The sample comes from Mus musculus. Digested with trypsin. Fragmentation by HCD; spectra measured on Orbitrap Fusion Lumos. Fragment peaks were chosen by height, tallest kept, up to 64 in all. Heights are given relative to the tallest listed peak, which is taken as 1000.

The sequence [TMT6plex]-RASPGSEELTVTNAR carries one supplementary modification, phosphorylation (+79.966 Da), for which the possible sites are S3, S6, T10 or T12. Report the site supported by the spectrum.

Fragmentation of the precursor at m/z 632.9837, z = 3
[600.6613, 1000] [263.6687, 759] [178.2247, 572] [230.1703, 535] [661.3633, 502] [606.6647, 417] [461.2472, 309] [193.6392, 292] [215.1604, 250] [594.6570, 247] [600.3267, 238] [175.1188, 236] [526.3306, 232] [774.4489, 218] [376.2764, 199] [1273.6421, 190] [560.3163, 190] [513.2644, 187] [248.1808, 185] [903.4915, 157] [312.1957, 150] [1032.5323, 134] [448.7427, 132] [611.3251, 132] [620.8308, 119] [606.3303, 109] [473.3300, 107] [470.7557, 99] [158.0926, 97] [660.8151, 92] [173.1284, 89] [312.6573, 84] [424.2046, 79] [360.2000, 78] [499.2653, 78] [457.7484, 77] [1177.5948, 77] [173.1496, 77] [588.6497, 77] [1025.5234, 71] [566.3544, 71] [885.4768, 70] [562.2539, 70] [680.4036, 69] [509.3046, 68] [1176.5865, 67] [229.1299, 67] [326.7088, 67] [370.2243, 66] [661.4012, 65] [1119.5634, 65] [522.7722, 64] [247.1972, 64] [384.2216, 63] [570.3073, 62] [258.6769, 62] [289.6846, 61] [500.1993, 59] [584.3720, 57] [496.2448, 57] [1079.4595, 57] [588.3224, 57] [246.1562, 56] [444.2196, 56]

The modification is on S3: [TMT6plex]-RAS[Phospho]PGSEELTVTNAR. Compatible with b3++ at 312.6573, y11 at 1176.5865 and y12 at 1273.6421: S3. Not compatible: S6. The evidence from y6 at 661.3633, y7 at 774.4489 and y12 at 1273.6421 fits S3 and not T10. Take y4 at 461.2472, y6 at 661.3633 and y7 at 774.4489: this evidence fits S3 and not T12.

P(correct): 99%
What each peak is: 158.0926 -> y1-NH3; 175.1188 -> y1; 193.6392 -> b1++; 229.1299 -> y2-NH3; 230.1703 -> tag ion; 246.1562 -> y2; 263.6687 -> b3-H3PO4++; 312.1957 -> b4-H3PO4++; 312.6573 -> b3++; 360.2000 -> y3; 384.2216 -> b6-H3PO4++; 424.2046 -> b6-H2O++; 444.2196 -> y4-NH3; 448.7427 -> b7-H3PO4++; 461.2472 -> y4; 500.1993 -> int. PGSEE; 513.2644 -> b8-H3PO4++; 526.3306 -> b3-H3PO4; 560.3163 -> y5; 562.2539 -> b8++; 600.3267 -> prec-H3PO4+++; 661.3633 -> y6; 680.4036 -> b5-H3PO4; 774.4489 -> y7; 885.4768 -> y8-H2O; 903.4915 -> y8; 1025.5234 -> b8-H3PO4; 1032.5323 -> y9; 1119.5634 -> y10; 1176.5865 -> y11; 1177.5948 -> y11 isotope; 1273.6421 -> y12